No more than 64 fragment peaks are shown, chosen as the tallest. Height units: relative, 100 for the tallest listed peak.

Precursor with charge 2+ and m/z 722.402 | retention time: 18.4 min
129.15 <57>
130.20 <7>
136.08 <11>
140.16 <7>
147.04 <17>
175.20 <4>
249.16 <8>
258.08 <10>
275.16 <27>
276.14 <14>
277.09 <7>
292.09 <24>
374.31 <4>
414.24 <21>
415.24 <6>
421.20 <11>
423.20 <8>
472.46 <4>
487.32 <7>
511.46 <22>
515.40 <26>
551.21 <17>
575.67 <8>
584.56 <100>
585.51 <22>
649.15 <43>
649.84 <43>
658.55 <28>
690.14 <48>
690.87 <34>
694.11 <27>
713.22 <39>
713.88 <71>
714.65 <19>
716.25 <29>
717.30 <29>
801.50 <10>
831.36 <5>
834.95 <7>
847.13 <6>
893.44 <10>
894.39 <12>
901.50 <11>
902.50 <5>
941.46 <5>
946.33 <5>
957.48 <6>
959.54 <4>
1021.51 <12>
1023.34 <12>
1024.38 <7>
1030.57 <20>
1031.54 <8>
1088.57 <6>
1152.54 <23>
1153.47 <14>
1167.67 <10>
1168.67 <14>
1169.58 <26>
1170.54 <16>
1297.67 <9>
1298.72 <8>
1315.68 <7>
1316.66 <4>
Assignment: YLHEEERIVKK, 99%
Monoisotopic mass: 1442.7882 Da
Explained intensity: 44%
Bonds covered: 7 of 10
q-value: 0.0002
Fragment annotation: {"584.56": "y9²⁺", "129.15": "y1-H2O", "649.84": "b10²⁺", "713.22": "precursor-H2O²⁺", "275.16": "y2", "1169.58": "b9", "1152.54": "b9-NH3", "414.24": "b3", "1030.57": "y8", "147.04": "y1", "1170.54": "b9 iso1", "1153.47": "b9-NH3 iso1", "901.50": "y7", "258.08": "y2-NH3", "1167.67": "y9", "1297.67": "b10", "1298.72": "b10 iso1", "1031.54": "y8 iso1", "249.16": "a2", "277.09": "b2", "487.32": "y4", "415.24": "b3 iso1", "957.48": "b7", "902.50": "y7 iso1", "374.31": "y3"}

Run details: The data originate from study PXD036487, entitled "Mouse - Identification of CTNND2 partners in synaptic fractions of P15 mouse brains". Sampled organism(s): Mus musculus. Sample conditions: strain: Swiss; material: brain synaptic membrane fraction; time: postnatal day 15. Proteins were cut into peptides with trypsin. Instrument: Orbitrap Fusion (fragmentation by HCD). The fragment scans are low resolution (about ±0.5 m/z).